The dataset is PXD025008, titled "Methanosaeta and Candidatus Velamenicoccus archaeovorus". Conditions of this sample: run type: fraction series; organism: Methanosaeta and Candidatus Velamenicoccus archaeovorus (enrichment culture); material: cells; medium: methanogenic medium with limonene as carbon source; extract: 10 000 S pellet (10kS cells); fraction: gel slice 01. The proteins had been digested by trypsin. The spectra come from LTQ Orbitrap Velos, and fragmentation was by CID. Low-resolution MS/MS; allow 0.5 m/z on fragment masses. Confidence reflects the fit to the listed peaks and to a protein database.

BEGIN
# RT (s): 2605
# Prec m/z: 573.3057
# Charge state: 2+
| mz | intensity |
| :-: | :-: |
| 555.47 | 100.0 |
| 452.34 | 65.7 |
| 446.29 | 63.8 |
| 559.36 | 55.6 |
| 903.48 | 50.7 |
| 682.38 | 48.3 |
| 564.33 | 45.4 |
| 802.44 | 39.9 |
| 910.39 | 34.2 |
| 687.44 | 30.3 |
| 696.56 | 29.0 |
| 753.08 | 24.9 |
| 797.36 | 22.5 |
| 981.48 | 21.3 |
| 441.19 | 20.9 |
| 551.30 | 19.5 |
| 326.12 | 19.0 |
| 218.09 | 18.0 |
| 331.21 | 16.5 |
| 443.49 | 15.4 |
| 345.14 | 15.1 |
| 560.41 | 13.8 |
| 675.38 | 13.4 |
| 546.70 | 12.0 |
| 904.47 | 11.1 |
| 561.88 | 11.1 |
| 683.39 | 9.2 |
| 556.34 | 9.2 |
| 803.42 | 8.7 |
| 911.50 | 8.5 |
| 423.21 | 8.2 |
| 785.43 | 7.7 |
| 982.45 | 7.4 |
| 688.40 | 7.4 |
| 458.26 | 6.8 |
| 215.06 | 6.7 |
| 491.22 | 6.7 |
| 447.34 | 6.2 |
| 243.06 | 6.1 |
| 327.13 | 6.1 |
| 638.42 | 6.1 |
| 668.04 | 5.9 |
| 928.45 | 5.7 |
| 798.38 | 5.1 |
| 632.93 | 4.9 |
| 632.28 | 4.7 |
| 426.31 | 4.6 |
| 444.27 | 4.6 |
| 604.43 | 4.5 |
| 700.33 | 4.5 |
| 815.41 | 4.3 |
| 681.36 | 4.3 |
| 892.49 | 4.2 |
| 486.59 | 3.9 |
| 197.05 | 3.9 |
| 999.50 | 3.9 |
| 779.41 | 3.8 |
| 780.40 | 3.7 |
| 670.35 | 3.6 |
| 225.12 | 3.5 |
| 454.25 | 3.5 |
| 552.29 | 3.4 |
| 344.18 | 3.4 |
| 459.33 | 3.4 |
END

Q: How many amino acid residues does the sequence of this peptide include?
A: Length: 10 residues.

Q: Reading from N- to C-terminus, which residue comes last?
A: Lysine, written K.

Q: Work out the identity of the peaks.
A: y2 218.09, y3 331.21, y4 446.29, y5 559.36, y6 687.44, y7 802.44, y8 903.48, y8 2+ 452.34, b2 243.06, b3 344.18, b6 700.33, b7 815.41, b8 928.45, y6-NH3 670.35, y7-NH3 785.43, y8-H2O 2+ 443.49, b2-H2O 225.12, b3-H2O 326.12, b4-H2O 441.19, b6-H2O 682.38, b7-H2O 797.36, b8-H2O 910.39, b9-H2O 981.48, a2 215.06, p-H2O 2+ 564.33, y4 isotope 447.34, y5 isotope 560.41, b6-H2O isotope 683.39, y6 isotope 688.40, y7 isotope 803.42, y8 isotope 904.47

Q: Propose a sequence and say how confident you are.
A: ELTDQLDIAK [99%]